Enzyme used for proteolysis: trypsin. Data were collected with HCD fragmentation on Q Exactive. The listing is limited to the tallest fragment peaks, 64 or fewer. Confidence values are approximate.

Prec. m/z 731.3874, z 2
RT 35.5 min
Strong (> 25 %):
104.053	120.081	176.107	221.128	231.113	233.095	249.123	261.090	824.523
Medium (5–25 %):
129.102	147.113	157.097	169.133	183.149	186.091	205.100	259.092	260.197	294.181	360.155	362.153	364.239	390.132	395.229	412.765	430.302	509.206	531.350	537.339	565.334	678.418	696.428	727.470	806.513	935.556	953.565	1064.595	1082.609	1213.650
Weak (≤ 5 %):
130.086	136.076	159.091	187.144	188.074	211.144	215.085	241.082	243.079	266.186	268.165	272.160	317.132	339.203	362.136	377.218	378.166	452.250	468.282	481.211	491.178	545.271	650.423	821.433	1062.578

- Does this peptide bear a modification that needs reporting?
  No modification to report.

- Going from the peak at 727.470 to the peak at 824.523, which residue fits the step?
  The spacing of 97.053 matches proline (P), whose residue mass is 97.053.

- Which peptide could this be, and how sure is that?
  FTMEEPPVTGLLK
Confidence: confident

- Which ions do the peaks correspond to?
  147.113 = y1 +K; 260.197 = y2 +L; 430.302 = y4 +GL; 531.350 = y5 +T; 727.470 = y7 +PV; 364.239 = y7++; 824.523 = y8 +P; 412.765 = y8++; 953.565 = y9 +E; 1082.609 = y10 +E; 1213.650 = y11 +M; 249.123 = b2 +FT; 509.206 = b4 +ME; 129.102 = y1-H2O; 130.086 = y1-NH3; 806.513 = y8-H2O; 935.556 = y9-H2O; 468.282 = y9-H2O++; 1064.595 = y10-H2O; 231.113 = b2-H2O; 362.153 = b3-H2O; 221.128 = a2; 481.211 = a4; 205.100 = int. TM-CO; 215.085 = int. TM-H2O; 233.095 = int. TM; 241.082 = int. EE-H2O; 243.079 = int. ME-H2O; 259.092 = int. EE; 261.090 = int. ME; 272.160 = int. TGL; 294.181 = int. PPV; 362.136 = int. TME; 390.132 = int. MEE; 395.229 = int. PPVT; 452.250 = int. PPVTG; 491.178 = int. TMEE; 565.334 = int. PPVTGL; 104.053 = imm M; 120.081 = imm F

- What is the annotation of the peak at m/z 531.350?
  Peak m/z 531.350 -> y5: the last 5 residues (TGLLK), charge 1+.

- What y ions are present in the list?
  y1, y2, y4, y5, y7, y8, y9, y10 and y11.

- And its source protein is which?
  Methylmalonyl-CoA mutase domain-containing protein (HMPREF9453_01381, H1D193, Dialister succinatiphilus), residues 459 to 471.